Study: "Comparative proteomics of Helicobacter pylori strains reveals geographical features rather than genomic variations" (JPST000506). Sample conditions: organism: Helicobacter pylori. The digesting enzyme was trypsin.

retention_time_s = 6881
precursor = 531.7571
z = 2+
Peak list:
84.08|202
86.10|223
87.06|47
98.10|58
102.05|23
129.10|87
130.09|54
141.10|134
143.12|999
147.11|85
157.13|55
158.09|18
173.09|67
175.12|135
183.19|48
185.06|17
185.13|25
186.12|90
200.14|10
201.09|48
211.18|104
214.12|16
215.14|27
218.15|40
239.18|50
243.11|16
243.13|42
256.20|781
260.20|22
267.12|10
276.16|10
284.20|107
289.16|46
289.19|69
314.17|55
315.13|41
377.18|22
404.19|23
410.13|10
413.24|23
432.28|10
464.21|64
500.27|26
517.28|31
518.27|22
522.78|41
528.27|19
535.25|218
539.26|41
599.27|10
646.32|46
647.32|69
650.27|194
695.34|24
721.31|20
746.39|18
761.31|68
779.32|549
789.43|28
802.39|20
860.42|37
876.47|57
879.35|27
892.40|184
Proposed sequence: (+57.02)-LLEDASSDR
Confidence: 85%
Next best: n/a
Mods: carbamidomethylation on the N-terminus | Calculated monoisotopic mass: 1061.4989 Da | Error: +0.7 ppm | Intensity explained: 65% | Organism: Helicobacter pylori | Measured neutral mass: 1061.500 Da | Order taken from the database: S7-D8
Peak labels: a1 = 143.12 | a2 = 256.20 | y7 = 779.32 | L/I immonium = 86.10 | y5 = 535.25 | y6 = 650.27 | y8 = 892.40 | y1 = 175.12 | b2 = 284.20 | y7-H2O = 761.31 | y4 = 464.21 | internal-LE = 243.13 | internal-LE-CO = 215.14 | a4 = 500.27 | E immonium = 102.05 | b3 = 413.24 | y3 = 377.18 | b4 = 528.27 | y1-NH3 = 158.09